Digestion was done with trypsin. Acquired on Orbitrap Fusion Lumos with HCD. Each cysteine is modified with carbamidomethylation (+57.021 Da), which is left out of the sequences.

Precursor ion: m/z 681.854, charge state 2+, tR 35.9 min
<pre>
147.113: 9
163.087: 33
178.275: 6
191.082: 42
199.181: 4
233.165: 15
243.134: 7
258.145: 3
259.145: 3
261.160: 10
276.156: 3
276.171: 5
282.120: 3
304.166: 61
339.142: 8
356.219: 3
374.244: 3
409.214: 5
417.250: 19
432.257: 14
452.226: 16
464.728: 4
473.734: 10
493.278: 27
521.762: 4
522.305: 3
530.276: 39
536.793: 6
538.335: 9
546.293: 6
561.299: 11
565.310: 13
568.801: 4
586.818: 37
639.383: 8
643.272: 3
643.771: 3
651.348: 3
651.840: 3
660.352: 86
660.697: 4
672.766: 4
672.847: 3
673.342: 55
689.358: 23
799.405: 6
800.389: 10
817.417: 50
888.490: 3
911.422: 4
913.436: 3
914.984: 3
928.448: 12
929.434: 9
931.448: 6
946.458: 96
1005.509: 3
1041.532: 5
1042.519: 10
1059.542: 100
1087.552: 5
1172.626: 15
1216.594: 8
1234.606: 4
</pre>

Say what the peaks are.
147.113 = y1 +K; 276.156 = y2 +E; 432.257 = y3 +R; 561.299 = y4 +E; 689.358 = y5 +Q; 817.417 = y6 +Q; 409.214 = y6++; 946.458 = y7 +E; 473.734 = y7++; 1059.542 = y8 +L; 530.276 = y8++; 1172.626 = y9 +I; 586.818 = y9++; 191.082 = b1 +[+43.0058]-F; 304.166 = b2 +I; 417.250 = b3 +L; 546.293 = b4 +E; 931.448 = b7 +QQE; 1087.552 = b8 +R; 1216.594 = b9 +E; 258.145 = y2-H2O; 799.405 = y6-H2O; 800.389 = y6-NH3; 928.448 = y7-H2O; 929.434 = y7-NH3; 464.728 = y7-H2O++; 1041.532 = y8-H2O; 1042.519 = y8-NH3; 521.762 = y8-NH3++; 913.436 = b7-H2O; 163.087 = a1; 276.171 = a2; 672.847 = precursor-H2O++; 673.342 = precursor-NH3++; 243.134 = LE internal; 356.219 = ILE internal

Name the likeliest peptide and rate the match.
{"[+43.0058]-FILEQQEREK": "85%", "something else": "15%"}

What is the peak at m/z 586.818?
The peak at m/z 586.818 is y9++: the last 9 residues (ILEQQEREK), charge 2+.

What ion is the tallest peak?
The peak at m/z 1059.542 comes from y8, that is, the last 8 residues (LEQQEREK), charge 1+.

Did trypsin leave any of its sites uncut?
Yes; the enzyme missed 1, after R8.